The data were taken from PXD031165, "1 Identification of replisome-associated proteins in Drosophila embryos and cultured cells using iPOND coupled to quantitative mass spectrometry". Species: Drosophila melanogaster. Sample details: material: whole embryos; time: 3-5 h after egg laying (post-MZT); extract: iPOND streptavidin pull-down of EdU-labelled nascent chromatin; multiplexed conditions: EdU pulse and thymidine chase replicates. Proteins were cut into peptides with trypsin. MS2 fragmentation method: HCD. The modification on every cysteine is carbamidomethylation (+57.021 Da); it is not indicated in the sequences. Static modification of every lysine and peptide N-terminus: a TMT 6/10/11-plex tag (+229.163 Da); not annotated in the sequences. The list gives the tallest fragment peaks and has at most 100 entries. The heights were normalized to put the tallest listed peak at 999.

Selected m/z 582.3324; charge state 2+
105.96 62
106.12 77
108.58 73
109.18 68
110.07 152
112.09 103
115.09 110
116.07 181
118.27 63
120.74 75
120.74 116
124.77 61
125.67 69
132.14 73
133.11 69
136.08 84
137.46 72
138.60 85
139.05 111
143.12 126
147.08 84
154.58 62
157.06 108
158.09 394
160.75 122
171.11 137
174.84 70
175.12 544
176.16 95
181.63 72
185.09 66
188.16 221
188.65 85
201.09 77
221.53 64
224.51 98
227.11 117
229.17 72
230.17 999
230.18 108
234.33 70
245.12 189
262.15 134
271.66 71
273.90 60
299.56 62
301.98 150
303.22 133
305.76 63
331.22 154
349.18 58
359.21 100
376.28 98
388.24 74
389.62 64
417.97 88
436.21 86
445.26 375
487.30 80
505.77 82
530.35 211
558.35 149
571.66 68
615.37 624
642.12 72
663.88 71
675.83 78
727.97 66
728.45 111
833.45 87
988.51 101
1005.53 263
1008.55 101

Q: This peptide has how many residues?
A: 10 residues.

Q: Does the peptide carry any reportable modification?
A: Nope.

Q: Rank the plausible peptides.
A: TGGIGLSSSR (confident, 99%)

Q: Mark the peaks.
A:
175.12: y1
262.15: y2
349.18: y3
436.21: y4
833.45: y9
331.22: b1
388.24: b2
445.26: b3
558.35: b4
615.37: b5
728.45: b6
158.09: y1-NH3
245.12: y2-NH3
303.22: a1
530.35: a4
112.09: R-NH3 immonium
230.17: tag ion

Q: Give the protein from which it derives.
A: Myosin heavy chain, non-muscle (zip, Q99323), residues 2015 to 2024.

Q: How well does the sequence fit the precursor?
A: Theory gives m/z 582.3327; the error is then -0.6 ppm.

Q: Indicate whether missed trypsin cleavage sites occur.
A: Count: 0.

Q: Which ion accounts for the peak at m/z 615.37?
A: m/z 615.37: b5, the first 5 residues (TGGIG), charge 1+.